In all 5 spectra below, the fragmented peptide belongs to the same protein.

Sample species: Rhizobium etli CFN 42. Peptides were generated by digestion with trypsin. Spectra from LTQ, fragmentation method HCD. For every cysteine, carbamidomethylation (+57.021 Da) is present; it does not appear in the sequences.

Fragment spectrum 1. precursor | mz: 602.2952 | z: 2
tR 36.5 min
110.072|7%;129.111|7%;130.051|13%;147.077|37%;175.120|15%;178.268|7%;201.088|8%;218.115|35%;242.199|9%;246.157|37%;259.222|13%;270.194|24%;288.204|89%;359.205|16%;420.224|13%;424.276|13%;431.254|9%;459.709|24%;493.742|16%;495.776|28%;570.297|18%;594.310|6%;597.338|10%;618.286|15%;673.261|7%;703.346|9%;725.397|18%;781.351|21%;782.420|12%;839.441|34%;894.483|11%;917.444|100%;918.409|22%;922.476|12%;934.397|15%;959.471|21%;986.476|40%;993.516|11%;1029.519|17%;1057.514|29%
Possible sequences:
#1 RIPTEGAGGM(+15.99)AQ	99%
Ion assignments: y1 (147.077), y2 (218.115), y10 (934.397), b2 (270.194), b5 (597.338), b7 (725.397), b8 (782.420), b9 (839.441), b9^2 (420.224), b10 (986.476), b10^2 (493.742), b11 (1057.514), y1-NH3 (130.051), y2-NH3 (201.088), b10-CH4SO (922.476), b11-CH4SO (993.516), a2 (242.199), a11 (1029.519), prec-CH4SO^2 (570.297)

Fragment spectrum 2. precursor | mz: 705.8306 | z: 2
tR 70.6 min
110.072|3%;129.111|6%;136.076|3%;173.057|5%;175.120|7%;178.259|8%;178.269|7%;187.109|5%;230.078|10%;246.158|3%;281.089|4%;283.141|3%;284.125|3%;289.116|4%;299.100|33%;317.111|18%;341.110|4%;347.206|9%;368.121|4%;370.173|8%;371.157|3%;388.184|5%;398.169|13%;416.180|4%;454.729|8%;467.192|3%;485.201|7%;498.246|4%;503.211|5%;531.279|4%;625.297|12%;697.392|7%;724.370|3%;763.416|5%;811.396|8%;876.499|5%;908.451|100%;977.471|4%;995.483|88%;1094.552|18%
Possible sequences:
#1 DGGSVSPSVYDTAR	99%
Ion assignments: y1 (175.120), y2 (246.158), y3 (347.206), y5 (625.297), y6 (724.370), y7 (811.396), y8 (908.451), y8^2 (454.729), y9 (995.483), y9^2 (498.246), y10 (1094.552), b2 (173.057), b3 (230.078), b4 (317.111), b5 (416.180), b6 (503.211), y9-H2O (977.471), b4-H2O (299.100), b5-H2O (398.169), b6-H2O (485.201), a4 (289.116), a5 (388.184), int. SV (187.109), immonium Y (136.076)

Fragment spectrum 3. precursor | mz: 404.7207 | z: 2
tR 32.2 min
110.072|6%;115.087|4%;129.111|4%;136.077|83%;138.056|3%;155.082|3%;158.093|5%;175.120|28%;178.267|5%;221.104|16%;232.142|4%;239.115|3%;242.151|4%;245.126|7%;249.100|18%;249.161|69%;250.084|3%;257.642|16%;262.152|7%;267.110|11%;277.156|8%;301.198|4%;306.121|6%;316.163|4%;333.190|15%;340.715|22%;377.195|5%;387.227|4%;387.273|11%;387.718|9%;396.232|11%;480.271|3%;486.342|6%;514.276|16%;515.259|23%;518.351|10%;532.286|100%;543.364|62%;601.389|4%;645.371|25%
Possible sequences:
#1 YLQAASR	98%
Ion assignments: y1 (175.120), y2 (262.152), y3 (333.190), y5 (532.286), y6 (645.371), b2 (277.156), y1-NH3 (158.093), y2-NH3 (245.126), y3-NH3 (316.163), y5-H2O (514.276), y5-NH3 (515.259), y5-H2O^2 (257.642), a2 (249.161), int. LQ (242.151), immonium Y (136.077)

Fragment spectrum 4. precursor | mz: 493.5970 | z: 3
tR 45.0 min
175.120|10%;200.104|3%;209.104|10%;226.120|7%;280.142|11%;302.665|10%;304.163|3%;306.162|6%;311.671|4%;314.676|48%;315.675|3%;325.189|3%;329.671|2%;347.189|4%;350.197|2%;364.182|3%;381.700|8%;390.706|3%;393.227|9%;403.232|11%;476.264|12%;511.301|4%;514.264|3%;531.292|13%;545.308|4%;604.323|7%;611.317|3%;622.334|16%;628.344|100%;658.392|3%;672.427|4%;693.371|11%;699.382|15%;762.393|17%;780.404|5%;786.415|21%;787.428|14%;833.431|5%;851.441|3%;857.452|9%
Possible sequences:
#1 AHALTQASAPQVER	99%
Ion assignments: y1 (175.120), y2 (304.163), y3 (403.232), y4 (531.292), y5 (628.344), y5^2 (314.676), y6 (699.382), y6^2 (350.197), y7 (786.415), y8 (857.452), b2 (209.104), b3 (280.142), b4 (393.227), b6 (622.334), b6^2 (311.671), b7 (693.371), b7^2 (347.189), b8 (780.404), b8^2 (390.706), b9 (851.441), y4-NH3 (514.264), y5-NH3 (611.317), y5-NH3^2 (306.162), b5-H2O (476.264), b6-H2O (604.323), b6-H2O^2 (302.665), b8-H2O (762.393), b8-H2O^2 (381.700), b9-H2O (833.431), int. QA (200.104), int. PQ (226.120), int. PQV (325.189)

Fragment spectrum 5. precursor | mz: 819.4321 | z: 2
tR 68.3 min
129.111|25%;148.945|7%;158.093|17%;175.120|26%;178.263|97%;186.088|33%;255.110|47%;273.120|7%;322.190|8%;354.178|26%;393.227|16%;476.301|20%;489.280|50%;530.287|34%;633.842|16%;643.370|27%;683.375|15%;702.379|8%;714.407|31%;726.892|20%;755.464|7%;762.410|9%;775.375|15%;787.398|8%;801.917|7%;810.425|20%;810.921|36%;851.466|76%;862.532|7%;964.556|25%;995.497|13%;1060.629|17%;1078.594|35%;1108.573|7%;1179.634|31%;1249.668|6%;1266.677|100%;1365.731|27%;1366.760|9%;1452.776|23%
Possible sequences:
#1 NASVSTNIHALHAFR	99%
Ion assignments: y1 (175.120), y2 (322.190), y3 (393.227), y4 (530.287), y5 (643.370), y6 (714.407), y7 (851.466), y8 (964.556), y9 (1078.594), y10 (1179.634), y11 (1266.677), y11^2 (633.842), y12^2 (683.375), y13 (1452.776), y13^2 (726.892), y14^2 (762.410), b2 (186.088), b3 (273.120), b8 (787.398), b10 (995.497), b11 (1108.573), b3-H2O (255.110), b4-H2O (354.178), a2 (158.093), prec-H2O^2 (810.425), prec-NH3^2 (810.921)

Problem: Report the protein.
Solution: Hypothetical conserved protein (RHE_PD00247, Q8KLD5).

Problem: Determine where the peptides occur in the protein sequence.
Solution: DGGSVSPSVYDTAR (21-34), AHALTQASAPQVER (204-217), YLQAASR (221-227), NASVSTNIHALHAFR (335-349), RIPTEGAGGMAQ (506-517).

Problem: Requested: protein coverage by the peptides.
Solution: Together they cover 62 out of 517 residues (12%).